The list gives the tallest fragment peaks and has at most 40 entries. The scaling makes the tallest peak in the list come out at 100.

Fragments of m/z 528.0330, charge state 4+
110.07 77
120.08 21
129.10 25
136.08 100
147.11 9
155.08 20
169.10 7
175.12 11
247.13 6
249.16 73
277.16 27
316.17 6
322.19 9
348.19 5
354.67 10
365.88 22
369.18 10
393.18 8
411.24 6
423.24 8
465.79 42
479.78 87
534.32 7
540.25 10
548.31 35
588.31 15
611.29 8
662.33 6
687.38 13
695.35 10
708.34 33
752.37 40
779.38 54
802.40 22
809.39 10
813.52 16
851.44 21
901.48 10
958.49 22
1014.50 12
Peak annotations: 175.12 = y_1; 322.19 = y_2; 695.35 = y_5; 752.37 = y_6; 851.44 = y_7; 1014.50 = y_8; 423.24 = b_8 2+; 479.78 = b_9 2+; 548.31 = b_10 2+; 365.88 = b_10 3+; 155.08 = int(GP); 110.07 = immonium H; 120.08 = immonium F; 136.08 = immonium Y
Potential peptides: {"RRPPSGPPLHYVGPFEFR": 0.90}
Elemental formula: C99H145N29O23
Calculated monoisotopic mass: 2108.1068 Da
Share of listed intensity explained: 51%
Backbone bonds with an ion: 8 of 17
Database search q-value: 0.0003
Residues whose order the peaks leave open: R1-P8, P14-E16

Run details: Proteins were cut into peptides with trypsin. Fragmentation = HCD.